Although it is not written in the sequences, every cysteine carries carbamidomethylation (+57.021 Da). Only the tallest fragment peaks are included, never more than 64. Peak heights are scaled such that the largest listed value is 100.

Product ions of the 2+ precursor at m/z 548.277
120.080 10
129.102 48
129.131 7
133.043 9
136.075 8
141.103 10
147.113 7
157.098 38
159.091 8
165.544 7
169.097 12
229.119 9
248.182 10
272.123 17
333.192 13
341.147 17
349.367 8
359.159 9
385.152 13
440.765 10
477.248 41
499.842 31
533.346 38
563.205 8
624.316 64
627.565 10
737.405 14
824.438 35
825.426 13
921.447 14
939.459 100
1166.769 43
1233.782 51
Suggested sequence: [+43.0058]-LDSLFGSWK (prob. 85%)
Modified residues: carbamylation on the N-terminus
Elemental formula: C51H74N12O15
Monoisotopic mass: 1094.5397 Da
Share of listed intensity explained: 59%
Cleavages seen: 7 of 8
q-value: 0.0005
Organism: Trichoplusia ni
Measured neutral mass: 1094.539 Da
Explained peaks: 120.080 -> Imm-F, 129.102 -> a1, 147.113 -> y1, 157.098 -> b1, 159.091 -> Imm-W, 272.123 -> b2, 333.192 -> y2, 341.147 -> b3-18, 359.159 -> b3, 477.248 -> y4, 624.316 -> y5, 737.405 -> y6, 824.438 -> y7, 921.447 -> y8-18, 939.459 -> y8

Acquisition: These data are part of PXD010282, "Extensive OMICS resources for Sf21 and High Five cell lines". Organisms in this study: Spodoptera frugiperda and Trichoplusia ni. For digestion, trypsin was used. Multiply charged fragments may be listed at their singly charged m/z, since the data were charge-deconvoluted.